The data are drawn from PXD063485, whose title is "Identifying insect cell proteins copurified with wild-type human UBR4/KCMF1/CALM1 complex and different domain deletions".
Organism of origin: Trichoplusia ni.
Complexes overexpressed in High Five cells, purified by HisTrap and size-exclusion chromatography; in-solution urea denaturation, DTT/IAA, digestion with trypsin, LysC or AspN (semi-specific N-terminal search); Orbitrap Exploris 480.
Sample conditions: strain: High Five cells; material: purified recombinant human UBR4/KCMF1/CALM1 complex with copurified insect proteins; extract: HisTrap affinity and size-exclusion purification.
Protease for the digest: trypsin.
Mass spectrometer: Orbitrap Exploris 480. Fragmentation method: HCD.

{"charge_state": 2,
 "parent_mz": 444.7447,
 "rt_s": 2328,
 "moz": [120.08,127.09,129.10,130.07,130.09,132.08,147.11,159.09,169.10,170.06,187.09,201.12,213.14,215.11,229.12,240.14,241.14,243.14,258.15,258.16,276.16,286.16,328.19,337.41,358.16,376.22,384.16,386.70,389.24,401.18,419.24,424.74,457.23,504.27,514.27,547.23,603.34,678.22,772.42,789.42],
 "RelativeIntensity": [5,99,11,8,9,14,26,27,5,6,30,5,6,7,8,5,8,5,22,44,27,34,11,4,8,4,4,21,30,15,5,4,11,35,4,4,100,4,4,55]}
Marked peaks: 147.11 (y1); 276.16 (y2); 389.24 (y3); 504.27 (y4); 603.34 (y5); 789.42 (y6); 286.16 (b2); 129.10 (y1-H2O); 130.09 (y1-NH3); 258.15 (y2-H2O); 386.70 (y6-NH3^2+); 258.16 (a2); 201.12 (int. DL-CO); 215.11 (int. VD); 229.12 (int. DL); 243.14 (int. LE); 328.19 (int. VDL); 358.16 (int. DLE); 401.18 (int. WVD); 457.23 (int. VDLE); 514.27 (int. WVDL); 159.09 (imm W)
Match: VWVDLEK, high
Mods: none
Elemental formula: C42H65N9O12
Error: -0.5 ppm
Matched intensity: 70%
Backbone bonds with an ion: 6 of 6
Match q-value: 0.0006
Protein match: Protein 4.1 homolog isoform X1 (LOC113494423, A0A7E5VJS5)
Location: 84-90
Protein's organism: Trichoplusia ni
Observed mass: 887.475 Da
Residues the ladder does not order: none